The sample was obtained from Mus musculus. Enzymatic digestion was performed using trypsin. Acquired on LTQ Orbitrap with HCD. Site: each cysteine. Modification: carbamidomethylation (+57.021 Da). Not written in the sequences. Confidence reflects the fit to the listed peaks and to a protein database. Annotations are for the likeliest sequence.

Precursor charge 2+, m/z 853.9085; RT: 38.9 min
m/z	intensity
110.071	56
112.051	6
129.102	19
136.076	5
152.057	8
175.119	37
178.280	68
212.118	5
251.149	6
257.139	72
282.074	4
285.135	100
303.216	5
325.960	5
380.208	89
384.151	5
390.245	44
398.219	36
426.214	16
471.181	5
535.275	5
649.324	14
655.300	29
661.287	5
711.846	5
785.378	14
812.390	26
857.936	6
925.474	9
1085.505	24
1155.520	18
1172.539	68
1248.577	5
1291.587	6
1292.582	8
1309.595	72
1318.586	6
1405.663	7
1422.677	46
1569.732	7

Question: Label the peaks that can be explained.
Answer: 175.119 y1 +R, 303.216 y2 +K, 390.245 y3 +S, 649.324 y6 +GSD, 812.390 y7 +Y, 925.474 y8 +L, 1085.505 y9 +C, 1172.539 y10 +S, 1309.595 y11 +H, 655.300 y11++, 1422.677 y12 +I, 711.846 y12++, 785.378 y13++ +F, 285.135 b2 +HF, 398.219 b3 +I, 535.275 b4 +H, 1155.520 y10-NH3, 1291.587 y11-H2O, 1405.663 y12-NH3, 380.208 b3-H2O, 257.139 a2, 251.149 IH internal, 110.071 imm(H), 136.076 imm(Y), 1292.582 y11-H2O iso1

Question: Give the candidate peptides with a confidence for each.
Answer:
#1 HFIHSCLYGSDSKR - 0.99

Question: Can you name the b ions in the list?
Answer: b2, b3 and b4.